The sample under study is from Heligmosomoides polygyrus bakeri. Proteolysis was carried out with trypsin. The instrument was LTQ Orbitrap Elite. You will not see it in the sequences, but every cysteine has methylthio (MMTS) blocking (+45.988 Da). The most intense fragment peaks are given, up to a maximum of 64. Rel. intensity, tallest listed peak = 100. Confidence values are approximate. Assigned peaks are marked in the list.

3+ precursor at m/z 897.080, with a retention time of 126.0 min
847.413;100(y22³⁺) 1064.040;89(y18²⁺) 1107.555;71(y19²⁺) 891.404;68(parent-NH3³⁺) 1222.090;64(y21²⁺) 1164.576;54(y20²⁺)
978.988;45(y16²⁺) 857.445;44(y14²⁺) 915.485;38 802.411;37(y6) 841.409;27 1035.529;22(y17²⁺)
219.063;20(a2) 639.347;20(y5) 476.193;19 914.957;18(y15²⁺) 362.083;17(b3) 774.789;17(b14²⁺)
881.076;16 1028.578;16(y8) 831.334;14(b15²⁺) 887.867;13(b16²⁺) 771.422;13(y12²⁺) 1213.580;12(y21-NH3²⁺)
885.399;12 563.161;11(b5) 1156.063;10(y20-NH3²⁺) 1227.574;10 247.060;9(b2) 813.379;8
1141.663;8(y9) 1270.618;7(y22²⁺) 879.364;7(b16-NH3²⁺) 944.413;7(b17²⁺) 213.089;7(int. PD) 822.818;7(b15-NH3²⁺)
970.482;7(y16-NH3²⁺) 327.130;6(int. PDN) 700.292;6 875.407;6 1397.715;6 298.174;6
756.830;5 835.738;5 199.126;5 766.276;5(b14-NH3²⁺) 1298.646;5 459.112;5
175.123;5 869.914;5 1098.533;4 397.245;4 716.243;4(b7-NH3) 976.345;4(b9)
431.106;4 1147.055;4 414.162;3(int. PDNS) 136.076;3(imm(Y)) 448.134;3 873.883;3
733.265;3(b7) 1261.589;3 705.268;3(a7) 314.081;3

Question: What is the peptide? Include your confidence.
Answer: CPDNSGLQDGDREDILLYYSTLR (0.99)